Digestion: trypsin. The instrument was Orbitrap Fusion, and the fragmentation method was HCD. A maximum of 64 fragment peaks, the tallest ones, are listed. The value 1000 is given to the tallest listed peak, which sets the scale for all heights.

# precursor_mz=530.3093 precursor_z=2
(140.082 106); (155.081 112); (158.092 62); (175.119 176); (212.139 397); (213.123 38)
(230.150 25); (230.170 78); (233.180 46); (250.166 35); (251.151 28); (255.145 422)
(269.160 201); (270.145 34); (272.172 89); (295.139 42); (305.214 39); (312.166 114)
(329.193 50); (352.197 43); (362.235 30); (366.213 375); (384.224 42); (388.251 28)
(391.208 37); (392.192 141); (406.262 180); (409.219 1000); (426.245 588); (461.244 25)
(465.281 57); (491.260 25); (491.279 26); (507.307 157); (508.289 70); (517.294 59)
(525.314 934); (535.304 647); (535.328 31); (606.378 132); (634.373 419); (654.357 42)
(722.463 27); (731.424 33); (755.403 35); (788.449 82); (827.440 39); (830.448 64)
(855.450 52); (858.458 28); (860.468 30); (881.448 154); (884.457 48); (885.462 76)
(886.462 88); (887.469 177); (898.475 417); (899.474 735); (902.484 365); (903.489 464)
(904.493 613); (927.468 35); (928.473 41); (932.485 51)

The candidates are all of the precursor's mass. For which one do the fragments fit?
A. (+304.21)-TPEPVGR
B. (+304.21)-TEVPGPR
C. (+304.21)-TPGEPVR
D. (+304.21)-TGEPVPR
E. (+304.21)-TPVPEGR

Option B. Number of matched b and y ions: 3 for A, 11 for B, 3 for C, 5 for D and 3 for E.

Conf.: confident, 99%
Matched peaks: 155.081: PG internal, 158.092: y1-NH3+, 175.119: y1+, 255.145: y2-NH3+, 272.172: y2+, 305.214: whole tag, 312.166: y3-NH3+, 329.193: y3+, 406.262: b1+, 409.219: y4-NH3+, 426.245: y4+, 507.307: a2+, 508.289: y5-NH3+, 517.294: b2-H2O+, 525.314: y5+, 535.304: b2+, 606.378: a3+, 634.373: b3+, 654.357: y6+, 731.424: b4+, 788.449: b5+